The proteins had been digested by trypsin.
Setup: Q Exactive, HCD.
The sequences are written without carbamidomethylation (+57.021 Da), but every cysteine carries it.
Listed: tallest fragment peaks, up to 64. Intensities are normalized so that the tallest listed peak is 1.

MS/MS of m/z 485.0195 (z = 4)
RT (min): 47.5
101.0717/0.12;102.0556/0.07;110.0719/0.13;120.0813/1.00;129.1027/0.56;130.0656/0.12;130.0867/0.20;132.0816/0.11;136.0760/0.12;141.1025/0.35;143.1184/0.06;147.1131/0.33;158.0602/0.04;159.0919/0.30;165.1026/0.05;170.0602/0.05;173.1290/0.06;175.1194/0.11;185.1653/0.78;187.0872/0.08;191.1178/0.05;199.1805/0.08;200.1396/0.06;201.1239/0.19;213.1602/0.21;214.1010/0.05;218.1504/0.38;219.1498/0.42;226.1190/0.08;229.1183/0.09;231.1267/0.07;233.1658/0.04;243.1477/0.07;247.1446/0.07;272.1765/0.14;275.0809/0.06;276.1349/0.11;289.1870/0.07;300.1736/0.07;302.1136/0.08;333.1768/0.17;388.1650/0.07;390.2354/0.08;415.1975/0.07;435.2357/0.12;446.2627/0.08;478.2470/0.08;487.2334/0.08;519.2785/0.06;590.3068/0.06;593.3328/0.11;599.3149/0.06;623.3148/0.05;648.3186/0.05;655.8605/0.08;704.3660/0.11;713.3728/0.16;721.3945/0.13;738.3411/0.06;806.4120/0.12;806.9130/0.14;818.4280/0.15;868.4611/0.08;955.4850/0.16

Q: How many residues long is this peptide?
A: Its length is 17 residues.

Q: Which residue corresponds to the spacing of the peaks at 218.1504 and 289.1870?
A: The distance between the peaks is 71.0366, which fits the residue mass of alanine (A), 71.0371.

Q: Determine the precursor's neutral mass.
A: Result 1936.049 Da; calc: (m/z − 1.00728) × 4.

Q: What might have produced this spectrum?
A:
1. LVLWDINKHGLEETAAK	confident, 99%

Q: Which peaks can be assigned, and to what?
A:
- 102.0556: imm E
- 110.0719: imm H
- 129.1027: y1-H2O+
- 130.0867: y1-NH3+
- 147.1131: y1+
- 159.0919: imm W
- 185.1653: a2+
- 200.1396: y2-H2O+
- 201.1239: y2-NH3+
- 213.1602: b2+
- 218.1504: y2+
- 229.1183: int DI
- 243.1477: int NK
- 272.1765: int LW-CO
- 289.1870: y3+
- 300.1736: int LW
- 302.1136: int WD
- 390.2354: y4+
- 415.1975: int LWD
- 478.2470: y9++
- 519.2785: y5+
- 590.3068: y11-H2O++
- 599.3149: y11++
- 648.3186: y6+
- 655.8605: y12++
- 704.3660: y13-H2O++
- 713.3728: y13++
- 806.4120: y14++
- 806.9130: y14++ iso1
- 818.4280: y8+
- 955.4850: y9+

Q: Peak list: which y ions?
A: y1, y2, y3, y4, y5, y6, y8, y9, y11, y12, y13 and y14.

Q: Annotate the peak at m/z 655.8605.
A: For m/z 655.8605, the assignment is y12++: the last 12 residues (INKHGLEETAAK), charge 2+.

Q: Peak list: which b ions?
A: b2.